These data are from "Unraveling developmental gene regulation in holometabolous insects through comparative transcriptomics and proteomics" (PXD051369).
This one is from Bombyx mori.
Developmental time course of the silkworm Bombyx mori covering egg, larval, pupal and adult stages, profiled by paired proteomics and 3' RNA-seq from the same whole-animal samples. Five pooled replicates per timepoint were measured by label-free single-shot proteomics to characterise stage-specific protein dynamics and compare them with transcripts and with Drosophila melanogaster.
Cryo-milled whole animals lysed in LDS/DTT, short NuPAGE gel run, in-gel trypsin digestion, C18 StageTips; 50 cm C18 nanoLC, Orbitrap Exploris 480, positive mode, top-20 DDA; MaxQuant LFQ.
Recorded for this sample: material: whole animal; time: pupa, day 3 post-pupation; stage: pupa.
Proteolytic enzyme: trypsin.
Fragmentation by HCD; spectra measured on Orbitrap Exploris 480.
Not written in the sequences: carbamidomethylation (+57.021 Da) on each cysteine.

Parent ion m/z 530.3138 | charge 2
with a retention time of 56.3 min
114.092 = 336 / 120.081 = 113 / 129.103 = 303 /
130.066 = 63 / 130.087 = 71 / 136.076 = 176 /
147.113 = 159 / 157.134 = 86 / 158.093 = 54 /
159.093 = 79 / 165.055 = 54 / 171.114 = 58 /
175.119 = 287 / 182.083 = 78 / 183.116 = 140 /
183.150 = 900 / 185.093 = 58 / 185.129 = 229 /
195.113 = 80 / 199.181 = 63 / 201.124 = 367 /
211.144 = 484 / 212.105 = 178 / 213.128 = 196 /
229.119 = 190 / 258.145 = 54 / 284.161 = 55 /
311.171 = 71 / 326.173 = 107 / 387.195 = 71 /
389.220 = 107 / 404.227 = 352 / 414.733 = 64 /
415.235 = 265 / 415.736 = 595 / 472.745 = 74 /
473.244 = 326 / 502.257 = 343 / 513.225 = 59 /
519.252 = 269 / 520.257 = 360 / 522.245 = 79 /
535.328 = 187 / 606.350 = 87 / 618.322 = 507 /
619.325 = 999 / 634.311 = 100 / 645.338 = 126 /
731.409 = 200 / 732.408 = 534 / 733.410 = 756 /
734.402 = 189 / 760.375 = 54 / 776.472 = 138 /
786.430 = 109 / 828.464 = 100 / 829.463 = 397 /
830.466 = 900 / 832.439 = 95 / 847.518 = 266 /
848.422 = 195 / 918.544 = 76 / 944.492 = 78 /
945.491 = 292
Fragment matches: 147.113 y1, 535.328 y4, 606.350 y5, 776.472 y7, 847.518 y8, 918.544 y9, 213.128 b2, 284.161 b3, 129.103 y1-18, 130.087 y1-17, 830.466 y8-17, 415.736 y8-17(2+), 195.113 b2-18, 114.092 a1, 185.129 a2, 389.220 internal-PYK, 136.076 imm. Y
Best candidate: [+42.0106]-VAAGLAPYKK - likely, 75%